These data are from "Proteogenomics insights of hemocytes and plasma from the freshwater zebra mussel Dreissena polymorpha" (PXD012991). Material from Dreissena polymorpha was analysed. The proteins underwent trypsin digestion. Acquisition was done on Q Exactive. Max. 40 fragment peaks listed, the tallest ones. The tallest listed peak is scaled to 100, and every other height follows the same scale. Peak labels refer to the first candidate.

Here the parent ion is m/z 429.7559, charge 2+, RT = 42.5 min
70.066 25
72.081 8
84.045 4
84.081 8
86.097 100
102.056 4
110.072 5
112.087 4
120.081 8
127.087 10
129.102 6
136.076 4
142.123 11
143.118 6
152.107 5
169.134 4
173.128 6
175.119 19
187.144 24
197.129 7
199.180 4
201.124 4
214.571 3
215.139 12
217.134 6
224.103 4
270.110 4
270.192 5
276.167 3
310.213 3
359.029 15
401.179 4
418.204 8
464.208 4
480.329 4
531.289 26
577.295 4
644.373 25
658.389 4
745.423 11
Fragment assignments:
- E-H2O immonium, 84.045
- L/I immonium, 86.097
- E immonium, 102.056
- R-NH3 immonium, 112.087
- y1, 175.119
- a2, 187.144
- b2-H2O, 197.129
- b2, 215.139
- b3-H2O, 310.213
- y3-NH3, 401.179
- y3, 418.204
- y4, 531.289
- y5, 644.373
- y6, 745.423
Likeliest peptide: LTILNER 98%
Chemical formula: C37H67N11O12; Calculated mass: 857.4971 Da; Precursor mass error: +0.2 ppm; Intensity explained: 60%; Species: Dreissena polymorpha; Observed mass: 857.497 Da